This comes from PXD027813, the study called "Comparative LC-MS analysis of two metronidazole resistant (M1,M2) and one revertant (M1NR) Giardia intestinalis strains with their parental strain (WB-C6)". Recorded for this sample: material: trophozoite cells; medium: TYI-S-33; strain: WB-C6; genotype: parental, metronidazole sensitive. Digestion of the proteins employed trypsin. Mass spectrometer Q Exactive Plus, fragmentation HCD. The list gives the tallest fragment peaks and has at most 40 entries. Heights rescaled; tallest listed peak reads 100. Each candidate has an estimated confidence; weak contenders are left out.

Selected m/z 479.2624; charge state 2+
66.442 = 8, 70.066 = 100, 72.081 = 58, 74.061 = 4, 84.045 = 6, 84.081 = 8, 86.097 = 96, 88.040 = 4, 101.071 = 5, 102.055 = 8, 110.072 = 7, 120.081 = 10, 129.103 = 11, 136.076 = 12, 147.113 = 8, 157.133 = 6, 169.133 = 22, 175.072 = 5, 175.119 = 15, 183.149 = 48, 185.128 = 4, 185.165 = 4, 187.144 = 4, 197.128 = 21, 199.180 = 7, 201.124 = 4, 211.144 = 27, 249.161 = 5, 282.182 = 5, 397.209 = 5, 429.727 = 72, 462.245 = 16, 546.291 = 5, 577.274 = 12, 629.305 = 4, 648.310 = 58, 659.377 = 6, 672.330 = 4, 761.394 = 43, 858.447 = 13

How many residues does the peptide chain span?
8 amino acid residues.

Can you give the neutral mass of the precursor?
Take the m/z, subtract 1.00728, multiply what remains by 2, and you get 956.510 Da.

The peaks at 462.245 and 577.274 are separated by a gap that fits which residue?
Measured gap 115.029 versus residue mass 115.027: a match to aspartate (D).

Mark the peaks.
175.119: y1, 462.245: y3, 577.274: y4, 648.310: y5, 761.394: y6, 858.447: y7, 429.727: y7^2+, 197.128: b2, 169.133: a2, 157.133: int. LA-CO, 183.149: int. PL-CO, 185.128: int. LA, 211.144: int. PL, 282.182: int. PLA, 397.209: int. PLAD, 70.066: immonium P, 72.081: immonium V, 74.061: immonium T, 86.097: immonium L/I, 88.040: immonium D

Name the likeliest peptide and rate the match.
VPLADTWR
Estimated confidence: high

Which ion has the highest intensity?
The peak at m/z 70.066 comes from immonium P, that is, the immonium ion of proline.

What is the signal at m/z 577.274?
That peak, m/z 577.274, is y4: the last 4 residues (DTWR), charge 1+.

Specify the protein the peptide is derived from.
Aldose reductase (GL50803_007260, A8BGX6, Giardia intestinalis), residues 131 to 138.